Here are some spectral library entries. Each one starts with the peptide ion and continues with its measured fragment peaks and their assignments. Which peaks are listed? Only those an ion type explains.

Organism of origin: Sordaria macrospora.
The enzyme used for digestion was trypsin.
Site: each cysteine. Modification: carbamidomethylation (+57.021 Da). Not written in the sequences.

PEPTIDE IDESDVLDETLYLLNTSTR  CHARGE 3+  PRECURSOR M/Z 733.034
<pre>
> 175.12   75 [y1]
> 201.12   60 [a2]
> 229.12   182 [b2]
> 245.08   98 [internal-DE]
> 249.16   124 [internal-LY-CO]
> 276.17   70 [y2]
> 277.15   97 [internal-LY]
> 302.13   38 [internal-SDV]
> 314.10   30 [internal-DES-H2O]
> 328.11   81 [internal-DET-H2O]
> 332.11   50 [internal-DES]
> 346.12   28 [internal-DET]
> 358.16   81 [b3]
> 363.20   123 [y3]
> 415.22   33 [internal-SDVL]
> 447.13   66 [internal-DESD]
> 464.25   173 [y4]
> 542.21   38 [b5-H2O]
> 561.26   88 [y5-NH3]
> 578.29   789 [y5]
> 631.29   41 [a6]
> 641.28   82 [b6-H2O]
> 659.29   273 [b6]
> 673.35   54 [y6-H2O]
> 674.35   118 [y6-NH3]
> 691.37   999 [y6]
> 754.36   20 [b7-H2O]
> 772.38   101 [b7]
> 786.44   48 [y7-H2O]
> 787.42   54 [y7-NH3]
> 804.46   648 [y7]
> 887.40   76 [b8]
> 949.51   41 [y8-H2O]
> 950.50   81 [y8-NH3]
> 967.52   975 [y8]
> 1016.45   80 [b9]
> 1080.61   147 [y9]
> 1099.48   220 [b10-H2O]
> 1117.48   101 [b10]
> 1181.65   73 [y10]
> 1212.56   100 [b11-H2O]
> 1230.59   60 [b11]
> 1375.62   22 [b12-H2O]
> 1425.70   54 [y12]
</pre>
P(correct): 99%

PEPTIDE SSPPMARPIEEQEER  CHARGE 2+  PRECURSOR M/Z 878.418
<pre>
> 175.12   393 [y1]
> 254.11   30 [b3-H2O]
> 304.16   569 [y2]
> 397.19   28 [internal-PPMA]
> 561.26   189 [y4]
> 690.31   223 [y5]
> 727.36   144 [b7]
> 782.87   999 [y13-NH3++]
> 791.39   351 [y13++]
> 819.35   27 [y6]
> 869.41   417 [precursor-H2O++]
> 1029.49   489 [y8]
> 1066.54   256 [b10]
> 1167.57   44 [y9-H2O]
> 1168.55   103 [y9-NH3]
> 1195.57   247 [b11]
> 1323.64   47 [b12]
> 1370.63   39 [y11-NH3]
> 1424.68   178 [a13]
> 1452.67   727 [b13]
> 1467.69   224 [y12-NH3]
> 1581.72   496 [b14]
</pre>
P(correct): 99%

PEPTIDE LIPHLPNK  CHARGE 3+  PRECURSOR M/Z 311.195
<pre>
> 70.07   295 [imm. P]
> 84.08   106 [imm. K-NH3]
> 86.10   999 [imm. L/I]
> 110.07   73 [imm. H]
> 129.10   190 [y1-H2O]
> 130.09   68 [y1-NH3]
> 147.11   80 [y1]
> 183.15   22 [internal-IP-CO]
> 199.18   399 [a2]
> 207.12   72 [internal-PH-CO]
> 211.14   29 [internal-IP]
> 212.10   49 [internal-PN]
> 223.16   36 [internal-HL-CO]
> 227.17   35 [b2]
> 235.12   461 [internal-PH]
> 244.13   25 [y2-NH3]
> 251.15   94 [internal-HL]
> 261.16   49 [y2]
> 304.68   103 [y5++]
> 340.20   10 [y3-H2O]
> 341.18   24 [y3-NH3]
> 348.20   92 [internal-IPH]
> 353.21   98 [y6++]
> 358.21   262 [y3]
> 453.28   22 [y4-H2O]
> 454.27   12 [y4-NH3]
> 471.29   160 [y4]
> 559.30   25 [internal-PHLPN]
> 608.35   65 [y5]
</pre>
P(correct): 99%

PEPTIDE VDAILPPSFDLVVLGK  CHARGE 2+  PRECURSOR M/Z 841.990
<pre>
> 120.08   109 [imm. F]
> 129.10   40 [y1-H2O]
> 157.13   45 [internal-AI-CO]
> 185.09   20 [internal-PS]
> 185.13   21 [internal-AI]
> 204.13   42 [y2]
> 213.16   45 [internal-LV]
> 215.10   78 [b2]
> 258.15   21 [a3]
> 286.14   596 [b3]
> 300.15   229 [internal-DAI]
> 317.22   29 [y3]
> 328.19   84 [internal-DLV]
> 371.23   204 [a4]
> 399.22   279 [b4]
> 413.24   134 [internal-DAIL]
> 544.24   42 [internal-PPSFD]
> 586.34   340 [y11++]
> 628.44   48 [y6]
> 977.56   44 [y9]
> 1074.61   138 [y10]
> 1171.67   999 [y11]
> 1284.75   169 [y12]
</pre>
P(correct): 99%

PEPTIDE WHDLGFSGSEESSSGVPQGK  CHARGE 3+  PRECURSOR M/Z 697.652
<pre>
> 147.11   22 [y1]
> 159.09   32 [imm. W]
> 189.09   14 [internal-SE-CO]
> 198.12   21 [internal-PQ-CO]
> 199.07   57 [internal-SE-H2O]
> 204.13   98 [y2]
> 217.08   50 [internal-SE]
> 226.12   150 [internal-PQ]
> 241.08   29 [internal-EE-H2O]
> 259.09   39 [internal-EE]
> 283.14   32 [internal-PQG]
> 315.17   29 [y3-NH3]
> 324.14   94 [b2]
> 328.11   16 [internal-SEE-H2O]
> 332.19   31 [y3]
> 346.12   17 [internal-SEE]
> 411.23   61 [y4-H2O]
> 412.22   28 [y4-NH3]
> 429.25   999 [y4]
> 439.17   57 [b3]
> 528.32   50 [y5]
> 552.25   42 [b4]
> 585.33   170 [y6]
> 609.27   57 [b5]
> 672.37   200 [y7]
> 728.35   14 [a6]
> 756.35   133 [b6]
> 759.40   163 [y8]
> 843.38   65 [b7]
> 846.43   186 [y9]
> 882.38   42 [b8-H2O]
> 900.40   84 [b8]
> 957.47   14 [y10-H2O]
> 969.42   99 [b9-H2O]
> 975.47   63 [y10]
> 987.43   70 [b9]
> 1098.45   104 [b10-H2O]
> 1116.47   109 [b10]
> 1245.50   56 [b11]
</pre>
P(correct): 95%